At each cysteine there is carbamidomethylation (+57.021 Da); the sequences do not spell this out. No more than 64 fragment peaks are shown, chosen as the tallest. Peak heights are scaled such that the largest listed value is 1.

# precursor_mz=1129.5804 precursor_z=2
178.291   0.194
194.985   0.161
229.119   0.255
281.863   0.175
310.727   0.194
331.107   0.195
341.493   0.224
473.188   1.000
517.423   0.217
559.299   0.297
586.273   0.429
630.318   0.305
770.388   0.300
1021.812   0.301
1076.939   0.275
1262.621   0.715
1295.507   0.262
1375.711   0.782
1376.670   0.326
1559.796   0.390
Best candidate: DLQ(deam)DIIAILGLDELSEEDKK
Conf.: good
Other candidates: none in contention
PTMs: deamidation on Q3
Formula: C98H164N22O38
Calculated monoisotopic mass: 2257.1577 Da
From protein: ATP synthase subunit beta (atpD, P55988)
Protein positions: 376-395
Protein's organism: Helicobacter pylori
Observed mass: 2257.146 Da
Residues the ladder does not order: D1-L2, Q3-D4, G10-K20
Interpreted peaks: 229.119 (b2), 473.188 (b4), 586.273 (b5), 630.318 (y5-H2O), 770.388 (b7), 1262.621 (y11), 1375.711 (y12), 1559.796 (y14)

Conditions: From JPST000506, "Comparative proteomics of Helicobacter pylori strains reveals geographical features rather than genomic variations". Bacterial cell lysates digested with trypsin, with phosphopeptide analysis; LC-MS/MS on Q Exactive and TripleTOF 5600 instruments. Recorded for this sample: organism: Helicobacter pylori. Digestion was done with trypsin.